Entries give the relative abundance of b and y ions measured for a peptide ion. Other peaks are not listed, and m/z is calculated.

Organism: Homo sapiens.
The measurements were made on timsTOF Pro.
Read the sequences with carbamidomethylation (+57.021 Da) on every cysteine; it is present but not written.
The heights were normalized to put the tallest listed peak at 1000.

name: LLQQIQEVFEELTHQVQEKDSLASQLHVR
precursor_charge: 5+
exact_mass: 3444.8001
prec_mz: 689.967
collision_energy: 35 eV
mass: [355.234, 1109.582, 627.352, 1247.638, 563.304, 691.873, 923.542, 937.995, 524.330, 739.421, 810.458, 1010.574, 1125.601, 1099.615, 483.293, 869.466, 853.478, 411.246]
rel_int: [1000, 885, 809, 725, 687, 649, 580, 557, 542, 511, 504, 405, 405, 344, 328, 313, 305, 84]
label: ["b3", "y19++", "y11++", "y21++", "y10++", "y12++", "y8", "y16++", "y4", "y6", "y7", "y9", "y10", "b9", "b4", "y15++", "b7", "y3"]

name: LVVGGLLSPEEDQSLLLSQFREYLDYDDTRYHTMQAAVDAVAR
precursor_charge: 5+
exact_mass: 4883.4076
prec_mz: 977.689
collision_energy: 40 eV
mass: [1031.530, 539.355, 652.439, 416.262, 701.394, 739.471]
rel_int: [1000, 729, 648, 496, 432, 99]
label: ["y10", "b6", "b7", "y4", "y7", "b8"]

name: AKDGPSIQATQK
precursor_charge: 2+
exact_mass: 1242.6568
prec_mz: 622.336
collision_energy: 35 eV
mass: [575.315, 372.188, 669.357, 376.219, 872.484, 929.505, 868.452, 969.500, 688.399, 1044.532, 797.415]
rel_int: [1000, 599, 396, 362, 339, 322, 299, 294, 260, 260, 147]
label: ["y5", "b4", "b7", "y3", "y8", "y9", "b9", "b10", "y6", "y10", "b8"]

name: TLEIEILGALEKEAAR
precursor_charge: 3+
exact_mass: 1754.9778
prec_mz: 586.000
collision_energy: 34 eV
mass: [446.236, 816.457, 887.495, 944.516, 1057.600, 940.535, 1510.836]
rel_int: [1000, 700, 555, 464, 345, 82, 82]
label: ["y4", "y7", "y8", "y9", "y10", "b9", "b14"]

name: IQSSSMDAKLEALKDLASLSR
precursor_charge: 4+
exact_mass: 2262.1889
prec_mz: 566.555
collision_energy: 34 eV
mass: [1202.674, 646.388, 761.415, 533.304, 889.510]
rel_int: [1000, 803, 710, 671, 460]
label: ["y11", "y6", "y7", "y5", "y8"]

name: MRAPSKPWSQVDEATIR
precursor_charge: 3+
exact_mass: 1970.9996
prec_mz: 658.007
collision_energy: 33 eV
mass: [704.357, 585.298, 589.330, 671.366, 1018.516, 1301.648, 543.271, 1684.865]
rel_int: [1000, 877, 623, 588, 263, 211, 193, 79]
label: ["y6", "b10++", "y5", "b6", "y9", "y11", "b5", "y15"]

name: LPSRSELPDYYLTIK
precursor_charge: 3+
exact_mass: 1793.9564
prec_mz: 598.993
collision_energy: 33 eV
mass: [498.261, 637.392, 841.443, 361.245, 661.325, 792.917, 915.482, 670.352, 783.436, 671.350, 995.516, 800.455, 1012.535]
rel_int: [1000, 819, 812, 759, 571, 556, 519, 489, 489, 414, 338, 233, 75]
label: ["b9++", "y5", "y14++", "y3", "b11++", "y13++", "y7", "b6", "b7", "y11++", "b9", "y6", "y8"]

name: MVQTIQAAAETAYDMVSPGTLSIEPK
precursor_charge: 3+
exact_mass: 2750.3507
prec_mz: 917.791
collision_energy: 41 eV
mass: [1373.698, 471.269, 359.175, 1028.562, 844.477, 941.530, 460.222, 701.365, 1127.631, 573.307, 373.208, 772.402, 573.324, 843.439]
rel_int: [1000, 947, 911, 848, 777, 688, 661, 652, 554, 536, 500, 491, 357, 80]
label: ["y13", "y9++", "b3", "y10", "y8", "y9", "b4", "b6", "y11", "b5", "y3", "b7", "y5", "b8"]

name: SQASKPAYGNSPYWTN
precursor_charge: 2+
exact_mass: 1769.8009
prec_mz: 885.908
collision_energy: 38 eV
mass: [234.108, 216.098, 767.336, 502.262, 1351.628, 420.188, 1101.464, 287.135, 670.352, 938.400, 1091.512, 833.415, 890.437, 583.251, 1537.707, 680.304, 1004.480]
rel_int: [1000, 915, 864, 661, 652, 636, 636, 610, 576, 576, 542, 525, 517, 508, 398, 373, 203]
label: ["y2", "b2", "y6", "b5", "b13", "y3", "y9", "b3", "b7", "y8", "b11", "b8", "b9", "y4", "b14", "y5", "b10"]